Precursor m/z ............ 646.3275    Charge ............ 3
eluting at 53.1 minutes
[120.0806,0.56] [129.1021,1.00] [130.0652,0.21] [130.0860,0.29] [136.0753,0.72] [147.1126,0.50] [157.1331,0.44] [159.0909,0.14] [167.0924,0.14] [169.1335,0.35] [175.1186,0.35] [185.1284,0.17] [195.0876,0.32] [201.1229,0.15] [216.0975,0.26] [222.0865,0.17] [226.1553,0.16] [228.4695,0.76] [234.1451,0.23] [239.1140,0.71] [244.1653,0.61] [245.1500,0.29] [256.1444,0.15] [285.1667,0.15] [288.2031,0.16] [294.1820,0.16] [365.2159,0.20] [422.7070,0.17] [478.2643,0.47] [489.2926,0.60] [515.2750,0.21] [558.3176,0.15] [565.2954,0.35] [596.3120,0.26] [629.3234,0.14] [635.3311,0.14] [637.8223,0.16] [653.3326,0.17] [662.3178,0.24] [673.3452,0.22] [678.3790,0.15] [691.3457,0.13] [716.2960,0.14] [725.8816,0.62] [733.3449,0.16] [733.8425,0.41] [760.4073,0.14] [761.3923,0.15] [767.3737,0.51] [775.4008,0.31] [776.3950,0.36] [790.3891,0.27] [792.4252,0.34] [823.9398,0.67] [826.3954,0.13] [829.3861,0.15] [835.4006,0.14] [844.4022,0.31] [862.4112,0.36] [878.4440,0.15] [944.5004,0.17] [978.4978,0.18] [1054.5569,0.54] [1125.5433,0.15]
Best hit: ALGSHHTASPWNLSPFSK, probability 99%
Modified residues: none
Precursor error: +0.8 ppm
Explained intensity: 31%
Bonds covered: 9 of 17
Organism: Homo sapiens
Residues whose order the peaks leave open: A1-L2, G3-S9, P15-F16
Fragment annotation: 120.0806: imm(F); 129.1021: y(1)-H2O; 130.0860: y(1)-NH3; 147.1126: y(1); 157.1331: a(2); 159.0909: imm(W); 185.1284: b(2); 234.1451: y(2); 422.7070: b(9)-H2O++; 478.2643: y(4); 565.2954: y(5); 678.3790: y(6); 775.4008: y(7)-NH3; 792.4252: y(7); 844.4022: b(9)-H2O; 862.4112: b(9); 978.4978: y(8)

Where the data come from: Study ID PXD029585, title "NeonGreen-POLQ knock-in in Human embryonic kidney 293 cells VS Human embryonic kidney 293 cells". organism=Homo sapiens. Recorded for this sample: strain: HEK-293T; material: nuclear extract; extract: mNeonGreen-Trap immunoprecipitation. Cleavage enzyme: trypsin. Note that the data were acquired on Orbitrap Exploris 480 with HCD fragmentation.